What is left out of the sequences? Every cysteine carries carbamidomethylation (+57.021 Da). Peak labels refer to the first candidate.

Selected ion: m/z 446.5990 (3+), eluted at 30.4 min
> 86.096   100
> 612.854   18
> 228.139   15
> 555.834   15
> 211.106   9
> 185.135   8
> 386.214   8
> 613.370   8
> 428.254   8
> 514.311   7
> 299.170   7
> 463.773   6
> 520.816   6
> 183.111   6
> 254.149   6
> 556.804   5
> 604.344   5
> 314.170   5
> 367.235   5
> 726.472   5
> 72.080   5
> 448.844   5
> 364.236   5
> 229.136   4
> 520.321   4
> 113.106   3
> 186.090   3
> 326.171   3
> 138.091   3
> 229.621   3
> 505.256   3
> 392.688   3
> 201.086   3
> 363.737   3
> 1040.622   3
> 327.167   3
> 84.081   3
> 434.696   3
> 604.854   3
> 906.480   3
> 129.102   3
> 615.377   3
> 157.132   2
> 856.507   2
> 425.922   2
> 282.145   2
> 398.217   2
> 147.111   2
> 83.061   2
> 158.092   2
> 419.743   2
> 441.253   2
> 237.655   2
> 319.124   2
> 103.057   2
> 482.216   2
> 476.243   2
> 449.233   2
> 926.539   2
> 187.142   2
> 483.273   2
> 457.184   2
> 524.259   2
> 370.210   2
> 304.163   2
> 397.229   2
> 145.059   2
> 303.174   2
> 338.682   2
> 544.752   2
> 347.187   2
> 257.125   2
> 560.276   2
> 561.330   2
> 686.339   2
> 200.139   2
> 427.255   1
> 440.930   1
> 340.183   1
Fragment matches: y3 +PNR 386.21 | y4 +K 514.31 | y5 +V 613.37 | y6 +I 726.47 | y6^2 363.74 | y7^2 +E 428.25 | y8 +A 926.54 | y8^2 463.77 | y9^2 +L 520.32 | y10^2 +A 555.83 | y11^2 +N 612.85 | b2 +LN 228.14 | b3 +A 299.17 | y1-NH3 158.09 | y7-NH3^2 419.74 | y11-NH3^2 604.34 | b2-NH3 211.11 | b3-NH3 282.15 | a2 200.14 | prec-NH3^3 440.93 | AE internal 201.09 | LAE internal 314.17 | NALA internal 370.21 | LAEI internal 427.26 | immonium V 72.08 | immonium K-NH3 84.08 | immonium L/I 86.10
Proposed peptide: LNALAEIVKPNR - 99%
Modified residues: none
Intensity explained: 63%
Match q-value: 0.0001
Protein match: Ribosome-binding ATPase YchF (ychF, A0ABR6V7G6)
Location: 51-62
Residues whose order the peaks leave open: P10-R12

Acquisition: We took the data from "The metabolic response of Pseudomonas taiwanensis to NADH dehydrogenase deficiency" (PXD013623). Sample: Pseudomonas taiwanensis. Recorded for this sample: strain: VLB120; material: cells. Cleavage enzyme: trypsin. Tandem mass spectra were obtained on 6550 iFunnel Q-TOF LC/MS.